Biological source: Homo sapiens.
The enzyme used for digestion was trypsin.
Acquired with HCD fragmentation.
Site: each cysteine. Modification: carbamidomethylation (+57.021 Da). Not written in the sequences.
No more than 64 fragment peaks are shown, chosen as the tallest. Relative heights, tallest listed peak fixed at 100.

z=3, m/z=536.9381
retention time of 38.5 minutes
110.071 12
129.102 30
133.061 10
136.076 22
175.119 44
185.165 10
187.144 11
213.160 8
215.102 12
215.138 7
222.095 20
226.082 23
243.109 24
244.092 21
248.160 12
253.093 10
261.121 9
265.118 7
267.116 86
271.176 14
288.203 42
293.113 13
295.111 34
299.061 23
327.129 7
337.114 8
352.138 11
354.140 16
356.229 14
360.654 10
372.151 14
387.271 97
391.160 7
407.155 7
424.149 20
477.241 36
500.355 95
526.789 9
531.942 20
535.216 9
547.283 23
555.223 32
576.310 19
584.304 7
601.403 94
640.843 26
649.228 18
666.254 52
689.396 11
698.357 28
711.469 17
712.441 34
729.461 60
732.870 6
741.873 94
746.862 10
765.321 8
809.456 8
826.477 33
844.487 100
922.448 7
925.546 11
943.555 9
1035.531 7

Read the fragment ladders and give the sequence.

For precursor m/z 536.9381 and charge 3+: neutral mass 1607.792 Da.

y ions, from the C-terminus, starting at water plus a proton (19.018):
y1 175.119: +156.101 = R
y2 288.203: +113.084 = L/I
y3 387.271: +99.068 = V
y4 500.355: +113.084 = L/I
y5 601.403: +101.048 = T
y6 729.461: +128.058 = Q
y7 844.487: +115.026 = possibly D
y8 943.555: +99.068 = V
Spacing between the final y ion and MH+: 665.24 = a stretch of undetermined residues

From a start of one proton (1.007), the b ions read from the N-terminal end:
b2 295.111: +294.104 = a gap (could be F + M(+15.99), or M + Y, in either order)
b3 424.149: +129.038 = E
b5 666.254: +242.105 = a gap (could be N + Q, in either order)
b6 765.321: +99.067 = V

Partial sequence: [294.104]E[242.105]V[115.026]QTLVLR. L = Leu or Ile.

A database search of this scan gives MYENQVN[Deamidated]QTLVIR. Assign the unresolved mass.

- MY: calculated 294.104, observed 294.104
- NQ: calculated 242.102, observed 242.105
- N[Deamidated]: calculated 115.027, observed 115.026
The whole peptide comes to 1607.798 Da, against 1607.792 measured.

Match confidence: very high
Annotation: 136.076 = immonium Y, 175.119 = y1, 185.165 = int(LV-CO), 187.144 = int(TL-CO), 213.160 = int(LV), 215.102 = int(VN[Deamidated]), 215.138 = int(TL), 226.082 = int(EN-H2O), 243.109 = int(NQ), 244.092 = int(EN), 265.118 = int(YE-CO), 267.116 = a2, 271.176 = y2-NH3, 288.203 = y2, 293.113 = int(YE), 295.111 = b2, 354.140 = int(ENQ-H2O), 356.229 = y6-H2O^2, 372.151 = int(ENQ), 387.271 = y3, 407.155 = int(YEN), 424.149 = b3, 500.355 = y4, 535.216 = int(YENQ), 601.403 = y5, 649.228 = b5-NH3, 666.254 = b5, 712.441 = y6-NH3, 729.461 = y6, 765.321 = b6, 826.477 = y7-H2O, 844.487 = y7, 925.546 = y8-H2O, 943.555 = y8